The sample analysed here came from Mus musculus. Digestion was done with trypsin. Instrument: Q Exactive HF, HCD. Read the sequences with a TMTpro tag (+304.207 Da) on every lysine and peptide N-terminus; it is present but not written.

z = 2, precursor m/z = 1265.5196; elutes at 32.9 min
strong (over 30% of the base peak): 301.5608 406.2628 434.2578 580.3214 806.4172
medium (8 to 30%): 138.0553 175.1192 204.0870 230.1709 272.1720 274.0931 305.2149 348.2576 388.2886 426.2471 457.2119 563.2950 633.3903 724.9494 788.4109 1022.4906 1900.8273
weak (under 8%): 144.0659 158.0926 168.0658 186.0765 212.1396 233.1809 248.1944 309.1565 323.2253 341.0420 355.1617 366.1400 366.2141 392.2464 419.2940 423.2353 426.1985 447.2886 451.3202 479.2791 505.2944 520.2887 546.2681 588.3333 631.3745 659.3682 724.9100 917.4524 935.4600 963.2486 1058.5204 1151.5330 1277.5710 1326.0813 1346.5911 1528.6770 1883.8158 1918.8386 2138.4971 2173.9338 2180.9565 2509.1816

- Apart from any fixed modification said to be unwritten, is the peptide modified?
  Yes. To report: phosphorylation on S8 and phosphorylation on S10.

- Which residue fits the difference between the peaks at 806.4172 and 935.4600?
  Gap of 129.0428 observed, consistent with residue mass 129.0426 for glutamate (E).

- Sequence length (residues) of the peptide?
  It contains 21 residues.

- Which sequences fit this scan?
  - EPGAEAES(ph)GS(ph)ESEPEPGPGPR | almost certain

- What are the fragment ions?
  158.0926 y1-NH3+, 175.1192 y1+, 272.1720 y2+, 305.2149 whole tag, 309.1565 int(PGPG), 355.1617 int(PGAE), 406.2628 a1+, 426.1985 int(PGAEA), 426.2471 y4+, 434.2578 b1+, 563.2950 y6-NH3+, 580.3214 y6+, 588.3333 b3+, 631.3745 a4+, 659.3682 b4+, 788.4109 b5+, 806.4172 y8+, 917.4524 y9-H2O+, 935.4600 y9+, 1022.4906 y10+, 1151.5330 y11+, 1277.5710 y13-H3PO4+